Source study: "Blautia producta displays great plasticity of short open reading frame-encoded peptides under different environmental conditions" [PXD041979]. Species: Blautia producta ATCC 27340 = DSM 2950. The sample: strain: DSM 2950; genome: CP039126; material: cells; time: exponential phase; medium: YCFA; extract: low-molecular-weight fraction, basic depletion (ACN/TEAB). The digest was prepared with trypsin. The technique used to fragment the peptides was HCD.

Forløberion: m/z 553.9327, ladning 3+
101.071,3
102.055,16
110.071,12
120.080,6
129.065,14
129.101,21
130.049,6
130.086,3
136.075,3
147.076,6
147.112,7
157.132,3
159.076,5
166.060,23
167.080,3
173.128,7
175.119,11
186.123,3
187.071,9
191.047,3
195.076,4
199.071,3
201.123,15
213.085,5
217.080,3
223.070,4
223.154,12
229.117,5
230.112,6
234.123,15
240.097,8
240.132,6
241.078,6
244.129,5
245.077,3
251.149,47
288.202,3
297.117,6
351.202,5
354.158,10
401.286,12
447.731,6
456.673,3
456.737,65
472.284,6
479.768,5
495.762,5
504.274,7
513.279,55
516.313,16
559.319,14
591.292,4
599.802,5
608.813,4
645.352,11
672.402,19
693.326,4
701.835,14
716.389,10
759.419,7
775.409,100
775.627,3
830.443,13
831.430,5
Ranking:
1. EQGEEEKNAEDLIR	near certain, 99%
Formula: C67H110N20O29 | Cleavages seen: 10 of 13 | Measured neutral mass: 1658.776 Da | Order taken from the database: E1-Q2, G3-E4
Ions assigned: 101.071 imm Q, 102.055 a1, 175.119 y1, 230.112 a2, 240.097 b2-H2O, 241.078 b2-NH3, 288.202 y2, 297.117 b3-H2O, 401.286 y3, 479.768 y8²⁺, 516.313 y4, 599.802 y10-H2O²⁺, 608.813 y10²⁺, 645.352 y5, 693.326 y12-NH3²⁺, 701.835 y12²⁺, 716.389 y6, 830.443 y7